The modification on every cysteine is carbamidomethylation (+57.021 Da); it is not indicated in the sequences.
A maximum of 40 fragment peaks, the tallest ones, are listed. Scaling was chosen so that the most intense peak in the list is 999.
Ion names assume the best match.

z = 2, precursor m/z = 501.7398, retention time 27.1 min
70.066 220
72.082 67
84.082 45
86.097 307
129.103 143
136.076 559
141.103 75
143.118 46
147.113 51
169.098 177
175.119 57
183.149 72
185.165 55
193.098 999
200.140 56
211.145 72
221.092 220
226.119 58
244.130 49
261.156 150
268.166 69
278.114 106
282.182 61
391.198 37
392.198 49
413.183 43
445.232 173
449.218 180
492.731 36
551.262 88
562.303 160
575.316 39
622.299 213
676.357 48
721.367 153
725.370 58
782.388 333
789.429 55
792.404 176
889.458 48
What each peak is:
- 84.08: K-NH3 immonium
- 86.10: L/I immonium
- 129.10: y1-H2O
- 136.08: Y immonium
- 147.11: y1
- 193.10: a2
- 221.09: b2
- 244.13: y2-NH3
- 261.16: y2
- 278.11: b3
- 391.20: GYLG internal
- 392.20: y3
- 449.22: y4
- 492.73: precursor-H2O++
- 562.30: y5
- 725.37: y6
- 782.39: y7
Interpretation: GYGYLGMNK (99%)
Formula: C45H67N11O13S
Monoisotopic mass: 1001.4641 Da
Error: +1.0 ppm
Measured neutral mass: 1001.465 Da
Order not fixed by the main ion series: G1-Y2
Likely also present: LPAVATSMGR/2 at m/z 501.77, with y1 175.12, b2 211.15, b3 282.18, y5 551.26, y6 622.30, y7 721.37, y8 792.40, y9 889.46

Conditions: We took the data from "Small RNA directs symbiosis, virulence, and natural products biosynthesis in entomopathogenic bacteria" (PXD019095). The sample under study is from Photorhabdus laumondii. Digest: trypsin. Source instrument: Q Exactive.